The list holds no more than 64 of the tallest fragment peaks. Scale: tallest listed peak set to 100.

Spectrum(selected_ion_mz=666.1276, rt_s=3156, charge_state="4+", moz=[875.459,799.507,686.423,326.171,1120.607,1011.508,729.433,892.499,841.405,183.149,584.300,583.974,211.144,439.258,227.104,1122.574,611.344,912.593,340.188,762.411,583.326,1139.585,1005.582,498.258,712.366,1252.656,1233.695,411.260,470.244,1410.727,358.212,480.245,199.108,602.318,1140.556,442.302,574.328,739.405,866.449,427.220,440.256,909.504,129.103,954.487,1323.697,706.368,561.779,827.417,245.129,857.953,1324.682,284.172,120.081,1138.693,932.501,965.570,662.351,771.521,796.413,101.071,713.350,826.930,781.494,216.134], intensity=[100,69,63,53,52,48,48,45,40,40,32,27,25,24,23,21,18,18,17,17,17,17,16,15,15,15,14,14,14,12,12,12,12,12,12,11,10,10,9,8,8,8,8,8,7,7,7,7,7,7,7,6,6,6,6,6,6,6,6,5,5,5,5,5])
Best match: SKLLPFILPELSALQGIEEIEGHK [secure]
Mods: none | Elemental formula: C123H201N29O36 | Monoisotopic mass: 2660.4789 Da | Precursor error: +0.9 ppm | Source protein: Polynucleotide adenylyltransferase/metal dependent phosphohydrolase (Celly_0084, F0RFV9) | Neutral mass: 2660.481 Da
Assignments:
* 101.071 = Imm-Q
* 120.081 = Imm-F
* 129.103 = y1-H2O
* 183.149 = internal LP-CO
* 199.108 = b2-NH3
* 211.144 = internal LP
* 216.134 = b2
* 227.104 = internal PE
* 245.129 = internal PF
* 284.172 = y2
* 340.188 = internal LPE
* 358.212 = internal LPF
* 427.220 = internal PELS
* 442.302 = b4
* 470.244 = y4
* 498.258 = internal PELSA
* 561.779 = y10-NH3++
* 583.326 = y5
* 583.974 = y16+++
* 611.344 = internal PELSAL
* 662.351 = y12++
* 686.423 = b6
* 712.366 = y6
* 762.411 = y14++
* 781.494 = b7-H2O
* 799.507 = b7
* 826.930 = y15++
* 841.405 = y7
* 866.449 = y16-H2O++
* 875.459 = y16++
* 912.593 = b8
* 954.487 = y8
* 1011.508 = y9
* 1138.693 = b10
* 1139.585 = y10
* 1252.656 = y11
* 1323.697 = y12
* 1410.727 = y13

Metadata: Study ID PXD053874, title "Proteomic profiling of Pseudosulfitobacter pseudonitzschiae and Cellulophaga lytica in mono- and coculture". The study covers Cellulophaga lytica and Pseudosulfitobacter pseudonitzschiae. The sample: material: cells from agar colonies; medium: RMAR agar (1.2% agar). Peptides were generated by digestion with trypsin. Spectra were acquired by HCD fragmentation; the instrument was Orbitrap Exploris 480.